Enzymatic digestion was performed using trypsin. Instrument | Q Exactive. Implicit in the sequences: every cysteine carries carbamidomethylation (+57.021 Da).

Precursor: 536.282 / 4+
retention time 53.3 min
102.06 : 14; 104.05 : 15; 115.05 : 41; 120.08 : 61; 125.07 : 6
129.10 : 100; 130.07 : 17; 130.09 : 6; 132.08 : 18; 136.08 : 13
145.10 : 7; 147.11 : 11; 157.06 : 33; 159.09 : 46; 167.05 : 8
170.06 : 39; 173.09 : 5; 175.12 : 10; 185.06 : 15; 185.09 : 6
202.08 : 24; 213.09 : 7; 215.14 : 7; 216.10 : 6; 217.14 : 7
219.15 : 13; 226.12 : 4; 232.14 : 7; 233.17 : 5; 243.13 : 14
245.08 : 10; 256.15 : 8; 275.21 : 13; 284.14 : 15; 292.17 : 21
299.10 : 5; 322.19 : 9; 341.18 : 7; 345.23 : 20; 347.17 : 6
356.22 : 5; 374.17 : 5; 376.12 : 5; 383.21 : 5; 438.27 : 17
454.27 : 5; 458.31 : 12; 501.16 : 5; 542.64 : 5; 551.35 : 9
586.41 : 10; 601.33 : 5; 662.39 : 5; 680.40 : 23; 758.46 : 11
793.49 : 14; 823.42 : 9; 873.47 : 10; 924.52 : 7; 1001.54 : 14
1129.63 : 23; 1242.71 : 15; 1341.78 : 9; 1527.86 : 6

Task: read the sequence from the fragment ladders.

Precursor m/z 536.282 at 4+ works out to 2141.099 Da neutral mass.

Reading from the C-terminal end, the y series starts at water plus a proton (19.018):
y1 175.12: +156.10 = R
y2 232.14: +57.02 = G
y3 345.23: +113.09 = L/I
y4 458.31: +113.08 = L/I
y5 586.41: +128.10 = K
y7 758.46: +172.05 = a gap, perhaps D + G
y8 873.47: +115.01 = D
y9 1001.54: +128.07 = Q
y10 1129.63: +128.09 = K
y11 1242.71: +113.08 = L/I
y12 1341.78: +99.07 = V
y13 1527.86: +186.08 = W
Delta mass, final y ion to intact peptide (MH+): 614.25 = an unresolved gap

Putting the steps together: {614.25}WVLKQD{172.05}KLLGR. This is not a full sequence. Mass does not tell L from I, so L stands for either.

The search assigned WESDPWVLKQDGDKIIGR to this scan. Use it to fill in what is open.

Gap 614.25 -> WESDP (614.234)
Gap 172.05 -> GD (172.048)
Total: 2141.091 Da calculated, 2141.099 Da from the precursor.

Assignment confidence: 99%
Ions assigned: 102.06: Imm-E; 159.09: Imm-W; 175.12: y1; 232.14: y2; 345.23: y3; 383.21: int. PWV; 458.31: y4; 586.41: y5; 662.39: y12-H2O²⁺; 758.46: y7; 873.47: y8; 1001.54: y9; 1129.63: y10; 1242.71: y11; 1341.78: y12; 1527.86: y13
Likely interfering peptide: SNPDKLFTADEMIEIYKK, charge 4, m/z 536.28; its peaks: 147.11: y1; 202.08: b2; 275.21: y2; 438.27: y3; 551.35: y4; 680.40: y5; 793.49: y6; 924.52: y7